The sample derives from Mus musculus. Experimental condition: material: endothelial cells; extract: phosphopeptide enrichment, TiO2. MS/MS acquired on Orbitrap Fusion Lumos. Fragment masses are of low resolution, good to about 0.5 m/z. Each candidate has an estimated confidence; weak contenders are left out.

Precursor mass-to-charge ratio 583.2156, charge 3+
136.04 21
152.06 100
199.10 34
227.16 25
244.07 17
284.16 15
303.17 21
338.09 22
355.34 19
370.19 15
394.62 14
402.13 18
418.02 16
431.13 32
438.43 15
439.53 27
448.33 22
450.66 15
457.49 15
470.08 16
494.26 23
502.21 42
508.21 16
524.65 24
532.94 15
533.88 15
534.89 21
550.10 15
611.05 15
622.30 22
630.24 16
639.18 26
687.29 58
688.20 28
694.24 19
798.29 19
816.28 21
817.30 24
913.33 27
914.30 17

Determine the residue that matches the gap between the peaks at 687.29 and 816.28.
The residue mass of glutamate (E) is 129.04, which matches the gap of 128.99.

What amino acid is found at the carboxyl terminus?
R, arginine.

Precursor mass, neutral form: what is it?
1746.625 Da, obtained as 3 × (m/z − 1.00728).

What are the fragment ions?
303.17 (y(2)) | 152.06 (y(2)^2+) | 431.13 (y(3)) | 502.21 (y(4)) | 630.24 (y(5)) | 687.29 (y(6)) | 816.28 (y(7)) | 913.33 (y(8)) | 817.30 (y(14)^2+) | 244.07 (b(2)) | 798.29 (y(7)-18) | 448.33 (y(8)-18^2+) | 418.02 (b(7)^2+ or b(8)-98^2+) | 457.49 (y(8)^2+ or b(8)-18^2+) | 688.20 (y(6) 13C) | 914.30 (y(8) 13C)

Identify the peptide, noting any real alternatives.
NEGS(+79.97)ES(+79.97)APEGQAQQR
Posterior probability: 99%

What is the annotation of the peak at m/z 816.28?
m/z 816.28, ion y(7), the last 7 residues (EGQAQQR), charge 1+.

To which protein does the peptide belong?
Y-box-binding protein 1 (Ybx1, P62960), residues 169 to 183.